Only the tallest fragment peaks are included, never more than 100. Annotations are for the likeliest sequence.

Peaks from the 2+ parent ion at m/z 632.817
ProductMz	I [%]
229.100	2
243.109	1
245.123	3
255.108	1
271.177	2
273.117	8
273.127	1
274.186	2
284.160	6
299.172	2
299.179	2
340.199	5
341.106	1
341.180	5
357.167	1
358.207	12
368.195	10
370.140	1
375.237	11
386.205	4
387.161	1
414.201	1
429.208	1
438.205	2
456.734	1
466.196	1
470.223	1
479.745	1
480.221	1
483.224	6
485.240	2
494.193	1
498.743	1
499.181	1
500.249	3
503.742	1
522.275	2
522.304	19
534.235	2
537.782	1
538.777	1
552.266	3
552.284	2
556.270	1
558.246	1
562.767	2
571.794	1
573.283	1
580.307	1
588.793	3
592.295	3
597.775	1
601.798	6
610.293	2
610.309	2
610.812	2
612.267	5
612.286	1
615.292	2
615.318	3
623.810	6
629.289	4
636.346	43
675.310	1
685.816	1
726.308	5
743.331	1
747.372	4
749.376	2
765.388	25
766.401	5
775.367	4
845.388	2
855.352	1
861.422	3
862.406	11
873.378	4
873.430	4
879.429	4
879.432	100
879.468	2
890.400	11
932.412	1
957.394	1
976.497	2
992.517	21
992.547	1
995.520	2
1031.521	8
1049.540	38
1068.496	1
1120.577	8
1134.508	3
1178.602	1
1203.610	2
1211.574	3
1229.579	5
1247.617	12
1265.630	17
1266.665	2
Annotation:
y2 +VR: 274.19
y3 +T: 375.24
y4 +F: 522.30
y5 +N: 636.35
y6 +E: 765.39
y7 +N: 879.43
y8 +L: 992.52
y9 +G: 1049.54
y10 +A: 1120.58
b4: 273.12
b5 +L: 386.21
b6 +N: 500.25
b7 +E: 629.29
b8 +N: 743.33
b9 +F: 890.40
y3-NH3: 358.21
y6-H2O: 747.37
y7-H2O: 861.42
y7-NH3: 862.41
y9-H2O: 1031.52
y10-NH3(2+): 552.28
b4-H2O: 255.11
b5-H2O: 368.20
b6-NH3: 483.22
b7-NH3: 612.27
b8-NH3: 726.31
b9-NH3: 873.38
a4: 245.12
parent-H2O(2+): 623.81
GAGL internal: 299.17
GLNE internal: 414.20
Peptide call: SGAGLNENFTVR, 99%
PTMs: none
Formula: C53H85N17O19
Calculated mass: 1263.6208 Da
Explained intensity: 70%
Backbone bonds with an ion: 9 of 11
Source protein: Large ribosomal subunit protein bL19 (rplS, Q57AY9)
Location: 56-67
Residues the ladder does not order: S1-G2, V11-R12

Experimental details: Source organism: Brucella abortus. Conditions of this sample: material: cell lysate; extract: Strep-tag affinity pull-down of MpcA (MagStrep XT beads). Enzyme used for proteolysis: trypsin. The data come from timsTOF Pro.